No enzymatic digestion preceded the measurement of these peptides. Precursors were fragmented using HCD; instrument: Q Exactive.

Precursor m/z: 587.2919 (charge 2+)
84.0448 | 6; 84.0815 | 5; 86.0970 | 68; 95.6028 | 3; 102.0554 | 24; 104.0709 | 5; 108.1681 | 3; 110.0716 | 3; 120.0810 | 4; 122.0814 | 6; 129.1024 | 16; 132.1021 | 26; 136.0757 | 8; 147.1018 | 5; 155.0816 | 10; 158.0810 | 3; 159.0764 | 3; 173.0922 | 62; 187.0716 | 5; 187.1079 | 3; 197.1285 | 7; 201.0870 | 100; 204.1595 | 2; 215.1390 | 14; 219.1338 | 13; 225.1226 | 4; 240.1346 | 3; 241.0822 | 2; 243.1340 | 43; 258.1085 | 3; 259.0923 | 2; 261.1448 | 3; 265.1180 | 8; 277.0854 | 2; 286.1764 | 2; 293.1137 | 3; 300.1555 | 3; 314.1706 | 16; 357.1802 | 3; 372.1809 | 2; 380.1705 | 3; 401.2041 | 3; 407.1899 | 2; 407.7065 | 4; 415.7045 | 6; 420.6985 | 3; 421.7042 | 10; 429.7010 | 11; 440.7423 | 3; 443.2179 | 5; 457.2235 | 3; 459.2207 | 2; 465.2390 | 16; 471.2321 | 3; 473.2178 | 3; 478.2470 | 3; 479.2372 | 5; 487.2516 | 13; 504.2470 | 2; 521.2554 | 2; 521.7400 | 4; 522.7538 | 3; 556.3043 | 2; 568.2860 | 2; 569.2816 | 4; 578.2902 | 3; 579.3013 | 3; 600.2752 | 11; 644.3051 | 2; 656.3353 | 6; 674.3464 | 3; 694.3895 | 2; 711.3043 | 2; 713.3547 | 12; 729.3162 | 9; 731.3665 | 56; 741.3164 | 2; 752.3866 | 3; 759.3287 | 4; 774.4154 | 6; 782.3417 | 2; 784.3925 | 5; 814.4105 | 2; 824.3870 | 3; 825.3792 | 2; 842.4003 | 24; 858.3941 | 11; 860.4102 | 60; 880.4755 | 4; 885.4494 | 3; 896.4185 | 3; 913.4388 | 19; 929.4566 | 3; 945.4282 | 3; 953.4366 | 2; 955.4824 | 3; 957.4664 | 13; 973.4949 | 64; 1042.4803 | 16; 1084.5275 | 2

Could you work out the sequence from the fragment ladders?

The precursor at m/z 587.2919 with charge 2+ has a neutral mass of 1172.569 Da.

y ladder, read from the C-terminal end, beginning with water plus a proton (19.018):
y1 132.1021: +113.0843 = L/I
y2 261.1448: +129.0427 = E
y? 674.3464: +413.2016 = a gap, left open
y? 731.3665: +57.0201 = G
y? 860.4102: +129.0437 = E
y? 973.4949: +113.0847 = L/I
The last y ion falls 200.08 short of MH+, which corresponds to a gap that fits A + E, or C + P (order open)

Series: b; read from: N-terminus; start: a proton (1.007):
b2 201.0870: +200.0797 = a gap that fits A + E, or C + P (order open)
b3 314.1706: +113.0836 = L/I
b4 443.2179: +129.0473 = E
b6 656.3353: +213.1174 = a gap that fits G + R, or N + V (order open)
b7 784.3925: +128.0572 = Q
b8 913.4388: +129.0463 = E
b9 1042.4803: +129.0415 = E
Remainder from the last b ion to MH+ minus water: 113.09 = L/I

Joining the ladders at b 656.3353 and y 674.3464: 156.10 = R

Putting the steps together: [gap 200.0797]LEGRQEEL. This is not a full sequence. L = Leu or Ile.

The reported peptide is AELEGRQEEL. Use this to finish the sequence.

The gap of 200.0797 is AE, calculated 200.080.
Peptide mass: 1172.567 Da (calculated).

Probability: 99%
Fragment matches:
y1: 132.1021
y2: 261.1448
y5: 674.3464
y6: 731.3665
y7: 860.4102
y8: 973.4949
y8²⁺: 487.2516
b2: 201.0870
b3: 314.1706
b4: 443.2179
b6: 656.3353
b7: 784.3925
b8: 913.4388
b8²⁺: 457.2235
b9: 1042.4803
b9²⁺: 521.7400
y2-H2O: 243.1340
y3-H2O: 372.1809
y6-H2O: 713.3547
y6-H2O²⁺: 357.1802
y7-H2O: 842.4003
y7-H2O²⁺: 421.7042
y8-H2O: 955.4824
y8-H2O²⁺: 478.2470
y9-H2O: 1084.5275
b8-NH3: 896.4185
a2: 173.0922
a3: 286.1764
precursor-H2O²⁺: 578.2902
internal EG-CO: 159.0764
internal EG: 187.0716
internal EE-H2O: 241.0822
internal QE: 258.1085
internal EE: 259.0923
internal LEG: 300.1555
internal EGRQ: 471.2321
immonium E-H2O: 84.0448
immonium L/I: 86.0970
immonium E: 102.0554